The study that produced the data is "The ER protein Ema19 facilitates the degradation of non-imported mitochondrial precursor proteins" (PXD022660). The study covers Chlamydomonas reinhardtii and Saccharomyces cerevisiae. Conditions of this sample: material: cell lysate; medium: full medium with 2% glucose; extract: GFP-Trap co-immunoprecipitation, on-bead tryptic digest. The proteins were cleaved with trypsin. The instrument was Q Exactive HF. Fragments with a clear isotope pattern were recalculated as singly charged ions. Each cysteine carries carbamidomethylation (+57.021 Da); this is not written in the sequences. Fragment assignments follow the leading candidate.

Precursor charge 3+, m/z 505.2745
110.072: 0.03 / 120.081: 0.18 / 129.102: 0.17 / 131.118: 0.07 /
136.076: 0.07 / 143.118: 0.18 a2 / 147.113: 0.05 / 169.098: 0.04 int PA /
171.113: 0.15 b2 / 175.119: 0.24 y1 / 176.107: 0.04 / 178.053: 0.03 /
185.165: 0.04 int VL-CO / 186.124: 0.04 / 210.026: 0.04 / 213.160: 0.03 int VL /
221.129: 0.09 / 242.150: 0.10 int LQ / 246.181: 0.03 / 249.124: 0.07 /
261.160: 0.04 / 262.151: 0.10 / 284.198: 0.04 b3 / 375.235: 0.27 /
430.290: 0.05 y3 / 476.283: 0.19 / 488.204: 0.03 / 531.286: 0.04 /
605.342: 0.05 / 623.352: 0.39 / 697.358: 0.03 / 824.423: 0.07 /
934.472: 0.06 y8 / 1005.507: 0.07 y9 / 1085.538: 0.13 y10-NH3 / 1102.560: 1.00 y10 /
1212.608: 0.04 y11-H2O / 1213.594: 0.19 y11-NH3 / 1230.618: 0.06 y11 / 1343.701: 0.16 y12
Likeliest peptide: AVLQPASNSTDVRR 99%
PTMs: none | Chemical formula: C62H108N22O22 | Precursor mass error: +0.5 ppm | Matched intensity: 55% | Bonds covered: 7 of 13 | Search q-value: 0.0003 | Source protein: eIF-2-alpha kinase activator GCN1 (GCN1, P33892) | Location: 2518-2531 | Taxon: Saccharomyces cerevisiae | Order not shown by the fragments: A1-V2, S7-D11, V12-R13